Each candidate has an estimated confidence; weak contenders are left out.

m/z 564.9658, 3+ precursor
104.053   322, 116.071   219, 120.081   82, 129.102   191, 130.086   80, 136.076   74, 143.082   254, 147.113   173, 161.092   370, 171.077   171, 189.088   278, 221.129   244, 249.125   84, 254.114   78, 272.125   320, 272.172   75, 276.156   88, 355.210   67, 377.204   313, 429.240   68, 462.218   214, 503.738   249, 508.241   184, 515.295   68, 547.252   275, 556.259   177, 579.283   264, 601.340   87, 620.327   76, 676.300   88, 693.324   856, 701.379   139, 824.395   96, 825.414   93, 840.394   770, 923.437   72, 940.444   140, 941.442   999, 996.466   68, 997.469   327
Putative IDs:
1. IGKLEIGGTGM[+15.9949]TETAAK (low, 60%)
Measured neutral mass: 1691.876 Da
Marked peaks: 147.113 (y1), 620.327 (y6), 824.395 (y8), 129.102 (y1-H2O), 130.086 (y1-NH3), 104.053 (immonium M)
Probable second peptide in the scan: STTFNAMTEK, 2+, precursor 565.27. Ions: 189.088 (b2), 276.156 (y2), 377.204 (y3), 508.241 (y4), 579.283 (y5), 693.324 (y6), 840.394 (y7), 941.442 (y8)

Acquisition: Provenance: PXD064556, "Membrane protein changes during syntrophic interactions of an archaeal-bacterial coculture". The study covers Nitratidesulfovibrio vulgaris str. Hildenborough and Methanococcus maripaludis S2. Sample details: treatment: monoculture; material: whole cells; medium: CCMA medium, anaerobic, 37 °C; time: stationary phase. The peptides come from proteins digested with trypsin. Spectra from Orbitrap Exploris 480, fragmentation method HCD.